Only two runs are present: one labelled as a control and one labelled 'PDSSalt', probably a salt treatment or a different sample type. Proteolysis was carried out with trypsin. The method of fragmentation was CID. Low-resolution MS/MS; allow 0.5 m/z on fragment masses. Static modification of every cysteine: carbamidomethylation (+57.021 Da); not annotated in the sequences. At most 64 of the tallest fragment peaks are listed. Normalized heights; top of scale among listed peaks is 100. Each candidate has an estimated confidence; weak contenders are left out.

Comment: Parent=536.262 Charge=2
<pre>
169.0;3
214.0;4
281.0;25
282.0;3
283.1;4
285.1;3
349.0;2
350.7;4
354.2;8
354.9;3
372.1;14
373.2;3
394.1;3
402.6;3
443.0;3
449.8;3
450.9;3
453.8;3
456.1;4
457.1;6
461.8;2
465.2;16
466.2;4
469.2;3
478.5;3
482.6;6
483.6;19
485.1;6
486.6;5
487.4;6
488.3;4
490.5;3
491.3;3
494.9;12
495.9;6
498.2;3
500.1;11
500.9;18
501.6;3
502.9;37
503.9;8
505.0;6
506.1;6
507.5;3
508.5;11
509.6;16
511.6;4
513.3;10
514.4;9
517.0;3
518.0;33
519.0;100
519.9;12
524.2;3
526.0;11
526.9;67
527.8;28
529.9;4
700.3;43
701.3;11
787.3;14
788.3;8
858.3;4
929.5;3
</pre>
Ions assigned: 214.0: b3; 285.1: b4; 354.2: b5-H2O; 372.1: b5; 373.2: b5 isotope; 465.2: y11^2+; 469.2: b6; 500.9: y12^2+; 526.0: b7; 526.9: p-H2O^2+; 700.3: y8; 701.3: y8 isotope; 787.3: y9; 788.3: y9 isotope; 858.3: y10; 929.5: y11
Best match: AAAASPGGDGAAR
Conf.: 0.99
Elemental formula: C42H70N16O17 | Calculated mass: 1070.5105 Da | Matched intensity: 33% | Bond coverage: 7 of 12 | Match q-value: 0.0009 | Observed mass: 1070.509 Da | Residues whose order the peaks leave open: G8-R13